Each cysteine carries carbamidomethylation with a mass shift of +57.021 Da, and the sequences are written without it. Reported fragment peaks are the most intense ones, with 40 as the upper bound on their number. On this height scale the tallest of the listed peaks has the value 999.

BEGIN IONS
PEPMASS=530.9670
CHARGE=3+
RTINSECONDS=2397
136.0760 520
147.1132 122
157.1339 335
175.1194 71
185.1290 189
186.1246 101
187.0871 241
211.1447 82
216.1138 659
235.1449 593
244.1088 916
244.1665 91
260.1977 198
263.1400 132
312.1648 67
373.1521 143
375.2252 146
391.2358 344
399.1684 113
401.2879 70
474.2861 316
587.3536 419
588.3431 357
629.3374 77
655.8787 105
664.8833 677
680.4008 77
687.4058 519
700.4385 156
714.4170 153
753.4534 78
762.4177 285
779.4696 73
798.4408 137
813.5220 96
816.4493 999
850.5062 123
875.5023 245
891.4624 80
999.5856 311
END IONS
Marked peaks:
175.1194	y1 +R
401.2879	y3 +IL
587.3536	y5 +GE
700.4385	y6 +I
813.5220	y7 +L
999.5856	y9 +GE
664.8833	y13(2+)
714.4170	y14(2+) +V
263.1400	b2 +YV
891.4624	b9
655.8787	y13-H2O(2+)
235.1449	a2
136.0760	Imm-Y
Ranked matches:
* YVGSGKGELIGEILR (99%)
Mods: none
Calculated monoisotopic mass: 1589.8777 Da
Mass error: +0.9 ppm
Matched intensity: 32%
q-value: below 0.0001
Order not fixed by the main ion series: G3-K6, G7-E8, G11-E12
Apparently also in the isolation window: GWEVNVDLK (2+), giving y1 147.1132, b2 244.1088, y2 260.1977, b3 373.1521, y3 375.2252, y6 687.4058, y7 816.4493

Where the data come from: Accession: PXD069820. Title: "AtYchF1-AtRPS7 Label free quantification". The sample was prepared from Arabidopsis thaliana. The sample: material: whole seedlings; time: 11 days old. Proteolytic enzyme: trypsin. MS instrument: Orbitrap Fusion Lumos | fragmentation: HCD.